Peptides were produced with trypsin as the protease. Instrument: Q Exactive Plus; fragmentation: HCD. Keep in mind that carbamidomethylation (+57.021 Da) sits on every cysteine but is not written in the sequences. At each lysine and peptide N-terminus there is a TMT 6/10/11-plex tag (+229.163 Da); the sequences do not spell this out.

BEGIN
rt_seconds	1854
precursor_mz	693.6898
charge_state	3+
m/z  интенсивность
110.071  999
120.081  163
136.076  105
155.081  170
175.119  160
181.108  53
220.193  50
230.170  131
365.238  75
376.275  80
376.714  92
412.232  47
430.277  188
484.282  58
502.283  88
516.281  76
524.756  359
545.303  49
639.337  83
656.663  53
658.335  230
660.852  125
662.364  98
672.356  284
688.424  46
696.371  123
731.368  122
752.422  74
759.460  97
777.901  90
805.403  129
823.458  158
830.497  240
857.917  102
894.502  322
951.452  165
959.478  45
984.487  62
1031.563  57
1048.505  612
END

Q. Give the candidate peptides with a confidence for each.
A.
- YM[+15.9949]VLAAHPGYGEDAALR: near certain

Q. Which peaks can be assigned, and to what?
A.
110.071,imm H
136.076,imm Y
155.081,int(PG)
175.119,y(1)
230.170,whole tag
365.238,a(1)
430.277,y(4)
516.281,b(7)^2+
524.756,y(10)^2+
545.303,y(5)
639.337,b(3)
672.356,precursor-64^3+
688.424,b(4)-64
731.368,y(7)
752.422,b(4)
759.460,b(5)-64
823.458,b(5)
830.497,b(6)-64
894.502,b(6)
951.452,y(9)
1031.563,b(7)
1048.505,y(10)